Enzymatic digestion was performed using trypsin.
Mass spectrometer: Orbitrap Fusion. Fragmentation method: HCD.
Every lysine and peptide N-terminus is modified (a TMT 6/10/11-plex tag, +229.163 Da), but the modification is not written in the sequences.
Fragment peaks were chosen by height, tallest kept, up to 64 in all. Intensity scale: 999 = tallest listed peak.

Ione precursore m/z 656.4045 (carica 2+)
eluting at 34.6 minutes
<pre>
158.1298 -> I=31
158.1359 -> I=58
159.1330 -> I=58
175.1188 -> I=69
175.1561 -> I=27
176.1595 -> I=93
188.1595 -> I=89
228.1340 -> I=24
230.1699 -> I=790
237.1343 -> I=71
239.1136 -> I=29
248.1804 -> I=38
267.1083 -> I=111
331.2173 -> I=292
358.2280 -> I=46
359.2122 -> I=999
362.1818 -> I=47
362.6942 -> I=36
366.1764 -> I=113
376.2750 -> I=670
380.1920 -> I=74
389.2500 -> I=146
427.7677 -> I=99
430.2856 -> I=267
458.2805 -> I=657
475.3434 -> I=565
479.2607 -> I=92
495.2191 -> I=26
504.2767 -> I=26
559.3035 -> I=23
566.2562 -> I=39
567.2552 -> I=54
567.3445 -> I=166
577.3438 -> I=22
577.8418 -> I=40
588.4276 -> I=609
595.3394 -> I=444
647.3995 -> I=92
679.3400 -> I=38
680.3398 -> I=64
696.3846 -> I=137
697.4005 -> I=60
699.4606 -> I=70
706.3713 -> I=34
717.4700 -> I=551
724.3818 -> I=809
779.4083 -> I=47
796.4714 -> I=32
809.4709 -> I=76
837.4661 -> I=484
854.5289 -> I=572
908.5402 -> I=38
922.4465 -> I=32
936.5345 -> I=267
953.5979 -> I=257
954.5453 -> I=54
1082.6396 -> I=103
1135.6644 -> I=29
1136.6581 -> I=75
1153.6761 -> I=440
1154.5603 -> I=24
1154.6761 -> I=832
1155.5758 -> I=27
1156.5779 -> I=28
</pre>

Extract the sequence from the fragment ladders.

The neutral mass calculated from the precursor m/z 656.4045 and charge 2+ is 1310.794 Da.

y-ion ladder, read starting at the C-terminus, from H2O plus a proton (19.018):
y1 376.2750: +357.2572 = K(+229.16)
y2 475.3434: +99.0684 = V
y3 588.4276: +113.0842 = L/I
y4 717.4700: +129.0424 = E
y5 854.5289: +137.0589 = H
y6 953.5979: +99.0690 = V
Subtracting the last y ion from MH+: 358.20 = E with the terminal +229.16

b ions, from the N-terminus, starting at a proton (1.007):
b1 359.2122: +358.2049 = E with the terminal +229.16
b2 458.2805: +99.0683 = V
b3 595.3394: +137.0589 = H
b4 724.3818: +129.0424 = E
b5 837.4661: +113.0843 = L/I
b6 936.5345: +99.0684 = V
The whole peptide (MH+ - H2O) lies 357.26 above the last b ion, matching K(+229.16)

So the match is EVHEIVK, and its mass works out to 1310.796 Da. These steps cannot tell L from I.

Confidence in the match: 0.99
Marked peaks:
ion	m/z
cleaved tag	230.1699
internal-VH	237.1343
internal-HE-CO	239.1136
internal-HE	267.1083
a1	331.2173
b1	359.2122
internal-HEI-H2O	362.1818
b4++	362.6942
internal-VHE	366.1764
y1	376.2750
internal-HEI	380.1920
y5++	427.7677
a2	430.2856
b2	458.2805
y2	475.3434
internal-VHEI	479.2607
a3	567.3445
y3	588.4276
b3	595.3394
precursor-H2O++	647.3995
a4	696.3846
y4-H2O	699.4606
b4-H2O	706.3713
y4	717.4700
b4	724.3818
a5	809.4709
b5	837.4661
y5	854.5289
a6	908.5402
b6	936.5345
y6	953.5979